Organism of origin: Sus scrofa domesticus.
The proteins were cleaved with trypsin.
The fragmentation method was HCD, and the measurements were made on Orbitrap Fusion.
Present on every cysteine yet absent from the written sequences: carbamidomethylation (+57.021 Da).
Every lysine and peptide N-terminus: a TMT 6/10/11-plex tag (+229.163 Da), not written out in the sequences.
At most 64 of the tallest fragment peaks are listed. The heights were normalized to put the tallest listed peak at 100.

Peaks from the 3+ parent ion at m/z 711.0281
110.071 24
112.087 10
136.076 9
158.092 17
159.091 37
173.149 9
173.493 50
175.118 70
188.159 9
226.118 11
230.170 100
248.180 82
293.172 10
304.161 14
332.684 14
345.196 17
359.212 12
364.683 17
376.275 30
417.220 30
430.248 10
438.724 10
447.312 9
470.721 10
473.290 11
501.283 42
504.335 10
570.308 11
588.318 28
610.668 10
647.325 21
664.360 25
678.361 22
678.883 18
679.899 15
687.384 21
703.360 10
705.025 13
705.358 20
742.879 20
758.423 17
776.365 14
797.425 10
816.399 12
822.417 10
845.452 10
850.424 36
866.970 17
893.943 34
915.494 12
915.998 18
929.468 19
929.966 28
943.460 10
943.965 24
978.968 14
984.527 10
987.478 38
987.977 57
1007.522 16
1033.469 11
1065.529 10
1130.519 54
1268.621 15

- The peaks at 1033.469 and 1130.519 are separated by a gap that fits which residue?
  A gap of 97.050 fits proline (P), residue mass 97.053.

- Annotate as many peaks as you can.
  y1 +R = 175.118; y6 = 647.325; y7 +E = 776.365; y10 +GAE = 1033.469; y11 +P = 1130.519; y18++ = 893.943; b1 +D = 345.196; b3 +GV = 501.283; b4 +S = 588.318; b5 +V = 687.384; b6 +A = 758.423; b7 +S = 845.452; b12++ = 678.361; b13++ +E = 742.879; b16++ +ASG = 850.424; b17++ +W = 943.460; y1-NH3 = 158.092; y12-H2O = 1268.621; b4-H2O = 570.308; b8-NH3 = 984.527; a3 = 473.290; precursor-H2O+++ = 705.025; precursor-NH3+++ = 705.358; int PGA = 226.118; immonium R-NH3 = 112.087; immonium W = 159.091; cleaved tag = 230.170

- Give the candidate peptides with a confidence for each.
  DGVSVASRPGAEEASGWAR (99%)

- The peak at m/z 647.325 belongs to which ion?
  What appears at m/z 647.325 is y6, namely the last 6 residues (ASGWAR), charge 1+.

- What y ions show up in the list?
  y1, y6, y7, y10, y11 and y18.

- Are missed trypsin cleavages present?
  None present.